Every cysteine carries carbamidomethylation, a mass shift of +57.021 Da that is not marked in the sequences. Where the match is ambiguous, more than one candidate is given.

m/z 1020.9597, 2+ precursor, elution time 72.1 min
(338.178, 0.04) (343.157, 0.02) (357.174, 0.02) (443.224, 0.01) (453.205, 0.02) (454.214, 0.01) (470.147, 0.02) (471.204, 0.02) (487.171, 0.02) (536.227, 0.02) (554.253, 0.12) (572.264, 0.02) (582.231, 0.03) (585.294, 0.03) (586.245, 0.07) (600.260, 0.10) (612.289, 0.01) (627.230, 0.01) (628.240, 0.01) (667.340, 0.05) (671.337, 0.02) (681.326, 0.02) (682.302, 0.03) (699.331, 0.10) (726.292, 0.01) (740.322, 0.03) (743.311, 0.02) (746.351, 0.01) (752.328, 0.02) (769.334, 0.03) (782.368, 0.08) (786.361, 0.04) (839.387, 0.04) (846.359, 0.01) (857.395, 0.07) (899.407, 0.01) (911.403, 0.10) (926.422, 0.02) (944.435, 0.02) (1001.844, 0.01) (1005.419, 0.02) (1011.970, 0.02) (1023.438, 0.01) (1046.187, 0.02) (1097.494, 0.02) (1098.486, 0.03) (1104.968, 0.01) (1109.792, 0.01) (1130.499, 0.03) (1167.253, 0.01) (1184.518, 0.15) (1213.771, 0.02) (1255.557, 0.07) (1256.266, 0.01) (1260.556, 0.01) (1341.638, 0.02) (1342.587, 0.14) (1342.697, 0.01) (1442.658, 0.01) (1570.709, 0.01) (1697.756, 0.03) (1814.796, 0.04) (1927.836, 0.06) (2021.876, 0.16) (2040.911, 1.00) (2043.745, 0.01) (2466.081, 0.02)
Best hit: INDQEVSASWEDITDYR
Assignment confidence: almost certain
PTMs: none
Mass error: -1.2 ppm
Share of listed intensity explained: 74%
Bonds covered: 14 of 16
Stretches of unproven order: N2-D3, Y16-R17
Peak annotations:
- 338.178: y2
- 343.157: b3
- 357.174: int QEV
- 453.205: y3
- 554.253: y4
- 572.264: a5
- 600.260: b5
- 667.340: y5
- 671.337: a6
- 681.326: b6-H2O
- 682.302: b6-NH3
- 699.331: b6
- 769.334: b7-NH3
- 782.368: y6
- 786.361: b7
- 839.387: b8-H2O
- 857.395: b8
- 911.403: y7
- 926.422: b9-H2O
- 944.435: b9
- 1011.970: p-H2O²⁺
- 1097.494: y8
- 1130.499: b10
- 1184.518: y9
- 1255.557: y10
- 1342.587: y11
- 1570.709: y13
- 1927.836: y16
- 2040.911: p

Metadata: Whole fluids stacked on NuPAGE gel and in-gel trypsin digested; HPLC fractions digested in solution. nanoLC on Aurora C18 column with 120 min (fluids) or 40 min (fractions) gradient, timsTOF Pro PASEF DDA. Proteins were proteolysed with trypsin. The instrument was timsTOF Pro.